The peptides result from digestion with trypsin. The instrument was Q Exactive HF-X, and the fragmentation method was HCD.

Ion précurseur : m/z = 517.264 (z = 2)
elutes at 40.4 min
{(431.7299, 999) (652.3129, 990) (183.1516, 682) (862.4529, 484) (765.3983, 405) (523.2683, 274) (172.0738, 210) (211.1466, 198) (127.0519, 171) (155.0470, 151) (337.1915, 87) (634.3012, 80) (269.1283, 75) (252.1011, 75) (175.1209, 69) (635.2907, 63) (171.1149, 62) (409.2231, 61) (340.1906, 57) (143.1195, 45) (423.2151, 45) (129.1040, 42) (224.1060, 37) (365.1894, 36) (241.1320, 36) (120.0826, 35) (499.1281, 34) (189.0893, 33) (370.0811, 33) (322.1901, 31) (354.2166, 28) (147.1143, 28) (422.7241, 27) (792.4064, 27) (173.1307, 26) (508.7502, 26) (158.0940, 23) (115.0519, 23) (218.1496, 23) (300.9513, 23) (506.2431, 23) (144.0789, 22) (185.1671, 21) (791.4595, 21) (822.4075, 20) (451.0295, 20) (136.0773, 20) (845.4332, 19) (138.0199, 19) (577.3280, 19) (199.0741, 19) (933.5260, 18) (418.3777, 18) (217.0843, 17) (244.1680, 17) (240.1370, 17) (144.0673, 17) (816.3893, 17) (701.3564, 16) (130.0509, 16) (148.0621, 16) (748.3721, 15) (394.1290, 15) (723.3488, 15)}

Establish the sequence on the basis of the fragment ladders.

A neutral mass of 1032.513 Da follows from the precursor at m/z 517.264 with charge 2+.

The y-ion series, read from the C-terminus, with a start of 19.018 (water plus a proton):
y1 175.1209: +156.1031 = R
y2 322.1901: +147.0692 = F
y3 409.2231: +87.0330 = S
y4 523.2683: +114.0452 = N
y5 652.3129: +129.0446 = E
y6 765.3983: +113.0854 = L/I
y7 862.4529: +97.0546 = P
The last y ion falls 171.07 short of MH+, which corresponds to possibly G + N (order not shown)

In the b series, reading runs from the N-terminus and begins at a proton (1.007):
b2 172.0738: +171.0665 = possibly G + N (order not shown)
b3 269.1283: +97.0545 = P

The steps fix {171.0665}PLENSFR, where a mass stands for residues that they leave open. L = Leu or Ile.

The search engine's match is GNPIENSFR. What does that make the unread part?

Gap 171.0665 -> GN (171.064)
The peptide's calculated mass is 1032.499 Da.

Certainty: 0.99
Peak identities:
120.0826  Imm-F
144.0789  a(2)
155.0470  b(2)-NH3
158.0940  y(1)-NH3
172.0738  b(2)
175.1209  y(1)
183.1516  internal PI-CO
211.1466  internal PI
241.1320  a(3)
252.1011  b(3)-NH3
269.1283  b(3)
322.1901  y(2)
340.1906  internal PIE
365.1894  b(4)-NH3
409.2231  y(3)
422.7241  y(7)-H2O^2
423.2151  y(7)-NH3^2
431.7299  y(7)^2
506.2431  y(4)-NH3
508.7502  prec-NH3^2
523.2683  y(4)
634.3012  y(5)-H2O
635.2907  y(5)-NH3
652.3129  y(5)
748.3721  y(6)-NH3
765.3983  y(6)
845.4332  y(7)-NH3
862.4529  y(7)